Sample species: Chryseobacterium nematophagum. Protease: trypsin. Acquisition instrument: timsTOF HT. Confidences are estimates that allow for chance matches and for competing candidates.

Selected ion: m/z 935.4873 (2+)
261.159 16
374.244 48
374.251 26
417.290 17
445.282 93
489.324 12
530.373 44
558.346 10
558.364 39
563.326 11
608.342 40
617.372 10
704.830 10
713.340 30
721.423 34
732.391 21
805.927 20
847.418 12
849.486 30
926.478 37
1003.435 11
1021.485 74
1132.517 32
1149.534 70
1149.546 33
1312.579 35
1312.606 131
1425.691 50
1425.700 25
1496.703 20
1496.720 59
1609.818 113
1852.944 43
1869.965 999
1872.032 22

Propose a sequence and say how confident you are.
FILALYQSSDDENKVK - confident, 99%

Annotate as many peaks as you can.
- y5+, 617.372
- y6+, 732.391
- y7+, 847.418
- y9+, 1021.485
- y10+, 1149.534
- y11+, 1312.606
- y12+, 1425.691
- y12++, 713.340
- y13+, 1496.720
- y14+, 1609.818
- b2+, 261.159
- b3+, 374.244
- b4+, 445.282
- b5+, 558.364
- b6+, 721.423
- b7+, 849.486
- b13+, 1496.703
- y10-NH3+, 1132.517
- y12-NH3++, 704.830
- a4+, 417.290
- a5+, 530.373
- parent-H2O++, 926.478
- parent+, 1869.965

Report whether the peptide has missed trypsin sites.
Uncut after K14; total 1.

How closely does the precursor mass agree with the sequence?
The calculated m/z equals 935.4833; accordingly, the error equals +4.3 ppm.